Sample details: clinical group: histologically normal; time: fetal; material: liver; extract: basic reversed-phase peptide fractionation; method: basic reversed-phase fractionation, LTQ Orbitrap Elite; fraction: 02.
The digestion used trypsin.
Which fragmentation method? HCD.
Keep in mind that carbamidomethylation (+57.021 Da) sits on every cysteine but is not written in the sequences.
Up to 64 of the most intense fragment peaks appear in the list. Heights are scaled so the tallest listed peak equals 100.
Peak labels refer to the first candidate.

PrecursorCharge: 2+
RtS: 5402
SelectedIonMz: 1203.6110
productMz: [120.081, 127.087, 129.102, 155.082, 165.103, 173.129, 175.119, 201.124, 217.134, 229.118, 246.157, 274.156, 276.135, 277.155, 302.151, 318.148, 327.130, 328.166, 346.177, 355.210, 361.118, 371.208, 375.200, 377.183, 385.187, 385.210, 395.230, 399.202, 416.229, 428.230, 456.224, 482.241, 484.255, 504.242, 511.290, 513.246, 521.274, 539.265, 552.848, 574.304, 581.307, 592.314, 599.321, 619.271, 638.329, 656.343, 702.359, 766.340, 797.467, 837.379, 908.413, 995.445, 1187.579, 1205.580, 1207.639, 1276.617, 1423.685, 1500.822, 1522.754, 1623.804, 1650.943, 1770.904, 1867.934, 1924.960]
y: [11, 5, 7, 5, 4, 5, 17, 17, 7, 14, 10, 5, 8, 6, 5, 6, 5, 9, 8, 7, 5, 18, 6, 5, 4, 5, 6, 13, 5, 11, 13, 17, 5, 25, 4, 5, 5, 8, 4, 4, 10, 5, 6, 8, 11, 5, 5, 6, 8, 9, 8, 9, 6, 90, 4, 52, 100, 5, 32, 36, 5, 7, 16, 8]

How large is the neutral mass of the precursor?
(m/z − 1.00728) × 2 = 2405.207 Da.

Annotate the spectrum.
1423.685 [y13]; 1205.580 [y11]; 1276.617 [y12]; 1623.804 [y15]; 1522.754 [y14]; 504.242 [y4]; 175.119 [y1]; 201.124 [a2]; 1867.934 [y17]; 229.118 [b2]; 399.202 [int PGPF]; 120.081 [Imm-F]; 246.157 [y2]; 837.379 [y7]; 995.445 [y9]; 328.166 [int PFT-H2O]; 346.177 [int PFT]; 1924.960 [y18]; 619.271 [y5]; 908.413 [y8]; 599.321 [int PGPFTV]; 375.200 [y3]; 1187.579 [y11-H2O]; 766.340 [y6]; 155.082 [int GP]; 592.314 [int PFTVF]; 302.151 [int GPF]; 385.210 [b4]; 127.087 [int GP-CO]; 377.183 [int SAAF]; 521.274 [b6-H2O]

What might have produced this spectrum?
1. DLVGPGPFTVFAPLSAAFDEEAR	90%

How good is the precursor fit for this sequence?
The calculated m/z equals 1203.6024; accordingly, the error equals +7.1 ppm.

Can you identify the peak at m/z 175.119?
The peak at m/z 175.119 is the ion y1, which here means the last residue (R), charge 1+.

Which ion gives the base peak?
The peak at m/z 1423.685 is y13: the last 13 residues (FAPLSAAFDEEAR), charge 1+.

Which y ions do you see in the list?
y1, y2, y3, y4, y5, y6, y7, y8, y9, y11, y12, y13, y14, y15, y17 and y18.